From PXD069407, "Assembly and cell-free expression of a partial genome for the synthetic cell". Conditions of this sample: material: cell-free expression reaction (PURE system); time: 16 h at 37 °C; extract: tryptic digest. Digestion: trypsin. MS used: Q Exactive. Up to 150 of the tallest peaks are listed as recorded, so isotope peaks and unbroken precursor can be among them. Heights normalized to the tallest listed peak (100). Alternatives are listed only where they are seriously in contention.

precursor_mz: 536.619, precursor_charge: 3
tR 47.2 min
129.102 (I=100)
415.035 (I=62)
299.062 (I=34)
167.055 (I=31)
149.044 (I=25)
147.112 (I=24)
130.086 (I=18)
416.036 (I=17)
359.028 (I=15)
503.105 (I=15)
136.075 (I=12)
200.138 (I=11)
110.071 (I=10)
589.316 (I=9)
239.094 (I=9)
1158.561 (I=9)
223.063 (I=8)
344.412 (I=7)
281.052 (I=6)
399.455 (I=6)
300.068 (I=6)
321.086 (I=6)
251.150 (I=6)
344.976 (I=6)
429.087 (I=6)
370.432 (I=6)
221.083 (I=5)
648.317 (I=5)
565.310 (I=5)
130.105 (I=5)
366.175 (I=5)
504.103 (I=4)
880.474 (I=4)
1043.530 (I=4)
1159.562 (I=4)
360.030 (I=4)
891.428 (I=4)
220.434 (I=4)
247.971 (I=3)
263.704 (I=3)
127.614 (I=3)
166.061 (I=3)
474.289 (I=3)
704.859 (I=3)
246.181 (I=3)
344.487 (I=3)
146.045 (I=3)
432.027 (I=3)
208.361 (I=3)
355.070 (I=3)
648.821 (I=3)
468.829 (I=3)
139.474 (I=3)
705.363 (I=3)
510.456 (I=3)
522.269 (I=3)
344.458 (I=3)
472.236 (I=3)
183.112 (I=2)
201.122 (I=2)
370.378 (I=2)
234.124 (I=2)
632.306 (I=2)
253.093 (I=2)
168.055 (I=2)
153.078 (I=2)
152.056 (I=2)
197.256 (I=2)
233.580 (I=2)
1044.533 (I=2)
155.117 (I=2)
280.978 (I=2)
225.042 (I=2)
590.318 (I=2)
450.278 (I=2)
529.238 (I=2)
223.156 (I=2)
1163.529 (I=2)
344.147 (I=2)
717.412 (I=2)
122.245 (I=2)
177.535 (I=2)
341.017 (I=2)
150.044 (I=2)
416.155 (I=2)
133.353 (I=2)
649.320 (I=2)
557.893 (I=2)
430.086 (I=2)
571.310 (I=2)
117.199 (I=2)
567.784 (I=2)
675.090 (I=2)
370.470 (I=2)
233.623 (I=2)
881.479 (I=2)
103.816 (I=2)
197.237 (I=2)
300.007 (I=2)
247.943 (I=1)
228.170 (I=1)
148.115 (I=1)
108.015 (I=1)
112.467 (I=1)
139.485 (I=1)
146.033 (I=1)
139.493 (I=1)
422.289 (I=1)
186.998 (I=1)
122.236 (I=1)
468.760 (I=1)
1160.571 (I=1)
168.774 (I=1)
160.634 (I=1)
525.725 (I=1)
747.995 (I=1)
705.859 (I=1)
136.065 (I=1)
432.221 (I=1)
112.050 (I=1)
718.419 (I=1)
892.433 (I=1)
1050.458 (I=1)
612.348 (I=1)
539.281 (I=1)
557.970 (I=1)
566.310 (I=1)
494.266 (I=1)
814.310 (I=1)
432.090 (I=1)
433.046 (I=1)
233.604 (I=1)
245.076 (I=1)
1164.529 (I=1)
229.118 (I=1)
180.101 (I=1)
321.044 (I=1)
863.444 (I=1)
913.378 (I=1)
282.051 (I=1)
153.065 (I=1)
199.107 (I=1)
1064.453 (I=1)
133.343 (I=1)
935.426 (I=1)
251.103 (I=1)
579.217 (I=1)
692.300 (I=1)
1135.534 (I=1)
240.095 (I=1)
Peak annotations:
ion	m/z
y1	147.11
y2	246.18
y4	474.29
y5	589.32
y6	717.41
y7	880.47
y8	1043.53
y8^2	522.27
y9	1158.56
y10^2	648.32
y11^2	704.86
b2	200.14
b4	450.28
b5	565.31
b7	891.43
b9^2	567.78
b10^2	632.31
y1-H2O	129.10
y1-NH3	130.09
y2-H2O	228.17
y5-H2O	571.31
y7-NH3	863.44
y7-NH3^2	432.22
b2-NH3	183.11
internal LHD	366.18
internal HDY	416.16
internal KDEV	472.24
internal KLHD	494.27
internal LHDY	529.24
internal HDYY	579.22
imm(H)	110.07
imm(Y)	136.08
y1-H2O M+1	130.11
y1 M+1	148.12
b5 M+1	566.31
y5 M+1	590.32
y10^2 M+1	648.82
y10^2 M+2	649.32
y11^2 M+1	705.36
y11^2 M+2	705.86
y6 M+1	718.42
y7 M+1	881.48
b7 M+1	892.43
y8 M+1	1044.53
y9 M+1	1159.56
y9 M+2	1160.57
Possible sequences:
  AKLHDYYKDEVVK [0.99]
Modifications: none; Bond coverage: 11 of 12; Observed mass: 1606.835 Da; Stretches of unproven order: A1-K2